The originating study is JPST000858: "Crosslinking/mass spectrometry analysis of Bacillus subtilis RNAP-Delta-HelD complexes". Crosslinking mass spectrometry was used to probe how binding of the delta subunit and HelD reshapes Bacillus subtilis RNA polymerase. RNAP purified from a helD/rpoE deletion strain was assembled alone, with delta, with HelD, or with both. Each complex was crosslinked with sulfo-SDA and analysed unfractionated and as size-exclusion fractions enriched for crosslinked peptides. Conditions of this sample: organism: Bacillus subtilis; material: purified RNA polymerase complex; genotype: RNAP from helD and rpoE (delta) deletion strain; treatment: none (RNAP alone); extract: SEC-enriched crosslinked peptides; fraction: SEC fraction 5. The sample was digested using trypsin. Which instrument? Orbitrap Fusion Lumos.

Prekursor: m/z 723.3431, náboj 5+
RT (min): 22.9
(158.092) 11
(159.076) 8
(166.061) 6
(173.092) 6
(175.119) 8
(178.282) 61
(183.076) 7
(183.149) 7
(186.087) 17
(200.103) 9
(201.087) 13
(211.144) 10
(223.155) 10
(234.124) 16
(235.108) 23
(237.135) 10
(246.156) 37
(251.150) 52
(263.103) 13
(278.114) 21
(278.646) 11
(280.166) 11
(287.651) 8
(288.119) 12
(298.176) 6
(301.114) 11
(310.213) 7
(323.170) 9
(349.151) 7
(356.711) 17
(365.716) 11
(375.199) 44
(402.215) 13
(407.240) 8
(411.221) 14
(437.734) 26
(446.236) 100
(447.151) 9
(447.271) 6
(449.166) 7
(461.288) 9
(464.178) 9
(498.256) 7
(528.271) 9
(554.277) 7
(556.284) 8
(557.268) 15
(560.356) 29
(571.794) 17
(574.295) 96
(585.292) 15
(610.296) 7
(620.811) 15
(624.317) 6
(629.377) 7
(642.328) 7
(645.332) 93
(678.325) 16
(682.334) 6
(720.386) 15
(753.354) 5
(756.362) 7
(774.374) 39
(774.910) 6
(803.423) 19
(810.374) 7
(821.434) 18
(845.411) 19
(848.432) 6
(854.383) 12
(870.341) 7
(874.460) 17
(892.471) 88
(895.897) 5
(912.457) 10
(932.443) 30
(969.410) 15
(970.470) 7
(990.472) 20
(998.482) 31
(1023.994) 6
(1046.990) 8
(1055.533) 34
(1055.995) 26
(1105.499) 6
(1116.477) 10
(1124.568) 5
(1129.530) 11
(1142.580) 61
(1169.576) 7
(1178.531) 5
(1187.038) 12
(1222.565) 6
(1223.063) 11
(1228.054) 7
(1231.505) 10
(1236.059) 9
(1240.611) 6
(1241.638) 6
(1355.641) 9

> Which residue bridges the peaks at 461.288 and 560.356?
The peaks are 99.068 apart, matching valine (V) with residue mass 99.068.

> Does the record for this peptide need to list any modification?
Yes, the peptide has carbamidomethylation on C6 and oxidation on M18.

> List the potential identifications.
LHPLVC(cam)TAYNADFDGDQM(ox)AVHVPLSAEAQAEAR
How sure: 99%

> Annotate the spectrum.
158.092 (y1-NH3) | 159.076 (internal SA) | 173.092 (internal TA) | 175.119 (y1) | 183.076 (internal AE-H2O) | 183.149 (internal PL-CO) | 186.087 (internal NA) | 200.103 (internal AQ) | 201.087 (internal AE) | 211.144 (internal PL) | 223.155 (a2) | 235.108 (internal AY) | 237.135 (internal VH) | 246.156 (y2) | 251.150 (b2) | 263.103 (internal DF) | 278.114 (internal YN) | 278.646 (y5-H2O(2+)) | 280.166 (internal PLS-H2O) | 287.651 (y5(2+)) | 288.119 (internal SAE) | 298.176 (internal PLS) | 301.114 (internal NAD) | 310.213 (internal PLV) | 323.170 (y6(2+)) | 349.151 (internal AYN) | 375.199 (y3) | 402.215 (b7-H2O(2+)) | 407.240 (internal AVHV) | 411.221 (b7(2+)) | 437.734 (b8-H2O(2+)) | 446.236 (y4) | 447.271 (internal HPLV) | 449.166 (internal ADFD) | 461.288 (b4) | 464.178 (internal YNAD) | 498.256 (internal PLSAE) | 528.271 (b9(2+)) | 556.284 (y5-H2O) | 557.268 (y5-NH3) | 560.356 (b5) | 571.794 (y11(2+)) | 574.295 (y5) | 585.292 (b10(2+)) | 620.811 (b11(2+)) | 642.328 (internal PLVC(cam)TA) | 645.332 (y6) | 678.325 (b12(2+)) | 720.386 (b6) | 753.354 (y21(3+)) | 756.362 (y7-H2O) | 774.374 (y7) | 774.910 (y15(2+)) | 803.423 (b7-H2O) | 821.434 (b7) | 845.411 (y8) | 848.432 (y16(2+)) | 874.460 (b8-H2O) | 892.471 (b8) | 912.457 (y17(2+)) | 932.443 (y9) | 998.482 (y19(2+)) | 1023.994 (y20-CH4SO(2+)) | 1046.990 (y20-H2O(2+)) | 1055.533 (b9) | 1055.995 (y20(2+)) | 1124.568 (y11-H2O) | 1129.530 (y21(2+)) | 1142.580 (y11) | 1169.576 (b10) | 1178.531 (y22-NH3(2+)) | 1187.038 (y22(2+)) | 1222.565 (y23(2+)) | 1223.063 (y23(2+) iso1) | 1236.059 (b22(2+)) | 1240.611 (b11) | 1241.638 (y12) | 1355.641 (b12)

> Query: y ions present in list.
y1, y2, y3, y4, y5, y6, y7, y8, y9, y11, y12, y15, y16, y17, y19, y20, y21, y22 and y23.

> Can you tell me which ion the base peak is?
m/z 446.236 is assigned as y4, that is, the last 4 residues (AEAR), charge 1+.

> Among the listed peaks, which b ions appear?
b2, b4, b5, b6, b7, b8, b9, b10, b11, b12 and b22.

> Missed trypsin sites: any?
No, none.